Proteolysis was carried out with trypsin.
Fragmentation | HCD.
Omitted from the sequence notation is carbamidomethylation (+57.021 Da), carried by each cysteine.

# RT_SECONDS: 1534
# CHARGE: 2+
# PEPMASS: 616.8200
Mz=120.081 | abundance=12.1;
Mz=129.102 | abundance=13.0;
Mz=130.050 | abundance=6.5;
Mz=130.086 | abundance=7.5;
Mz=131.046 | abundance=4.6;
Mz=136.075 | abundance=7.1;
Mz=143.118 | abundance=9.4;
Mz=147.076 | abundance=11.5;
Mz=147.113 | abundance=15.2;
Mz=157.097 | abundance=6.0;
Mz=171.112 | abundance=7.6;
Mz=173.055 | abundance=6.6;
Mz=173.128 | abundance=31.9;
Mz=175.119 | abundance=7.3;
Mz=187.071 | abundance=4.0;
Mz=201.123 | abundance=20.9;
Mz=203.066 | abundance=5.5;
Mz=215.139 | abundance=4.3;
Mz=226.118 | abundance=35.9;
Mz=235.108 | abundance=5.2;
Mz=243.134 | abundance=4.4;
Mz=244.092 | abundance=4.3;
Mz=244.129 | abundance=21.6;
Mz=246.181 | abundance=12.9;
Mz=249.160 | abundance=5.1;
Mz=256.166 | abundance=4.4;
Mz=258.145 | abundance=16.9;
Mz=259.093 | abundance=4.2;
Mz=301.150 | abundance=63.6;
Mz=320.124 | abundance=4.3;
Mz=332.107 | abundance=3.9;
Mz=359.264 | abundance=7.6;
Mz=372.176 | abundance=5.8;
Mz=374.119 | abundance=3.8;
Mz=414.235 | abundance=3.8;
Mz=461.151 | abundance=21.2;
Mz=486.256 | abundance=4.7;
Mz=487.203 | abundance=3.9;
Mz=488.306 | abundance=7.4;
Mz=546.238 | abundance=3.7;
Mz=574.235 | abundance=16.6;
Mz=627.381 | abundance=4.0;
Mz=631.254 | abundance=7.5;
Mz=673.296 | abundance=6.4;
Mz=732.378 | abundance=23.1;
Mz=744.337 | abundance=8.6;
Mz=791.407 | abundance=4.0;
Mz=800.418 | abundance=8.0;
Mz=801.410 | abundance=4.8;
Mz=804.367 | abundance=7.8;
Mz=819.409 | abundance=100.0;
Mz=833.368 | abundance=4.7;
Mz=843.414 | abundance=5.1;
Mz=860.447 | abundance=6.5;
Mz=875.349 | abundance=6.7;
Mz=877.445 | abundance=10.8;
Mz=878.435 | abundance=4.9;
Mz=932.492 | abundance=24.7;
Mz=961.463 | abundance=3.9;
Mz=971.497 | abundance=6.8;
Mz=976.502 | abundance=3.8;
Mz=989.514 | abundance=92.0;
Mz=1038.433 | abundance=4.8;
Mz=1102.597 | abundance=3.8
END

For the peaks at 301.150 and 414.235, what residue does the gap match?
That is a gap of 113.085, so it matches leucine or isoleucine (L/I) (residue mass 113.084).

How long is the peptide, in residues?
It has 11 residues.

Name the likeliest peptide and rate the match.
(+43.01)-SLGLSDEEIVK
Assignment confidence: very strong, 99%
Alternative assignments: -

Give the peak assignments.
147.11 → y1+
246.18 → y2+
359.26 → y3+
488.31 → y4+
732.38 → y6+
819.41 → y7+
932.49 → y8+
989.51 → y9+
1102.60 → y10+
131.05 → b1+
244.13 → b2+
301.15 → b3+
414.24 → b4+
129.10 → y1-H2O+
130.09 → y1-NH3+
971.50 → y9-H2O+
486.26 → y9-H2O++
226.12 → b2-H2O+
143.12 → int LG-CO
171.11 → int LG
173.13 → int LS-CO
201.12 → int LS
203.07 → int SD
215.14 → int EI-CO
243.13 → int EI
258.15 → int GLS
259.09 → int EE
332.11 → int SDE
372.18 → int EEI
374.12 → int DEE
461.15 → int SDEE
487.20 → int DEEI

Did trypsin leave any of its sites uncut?
No.

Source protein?
Leucine--tRNA ligase, cytoplasmic (LARS1, Q9P2J5), residues 163 to 173.

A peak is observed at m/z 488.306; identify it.
The peak at m/z 488.306 belongs to y4+, i.e. the last 4 residues (EIVK), charge 1+.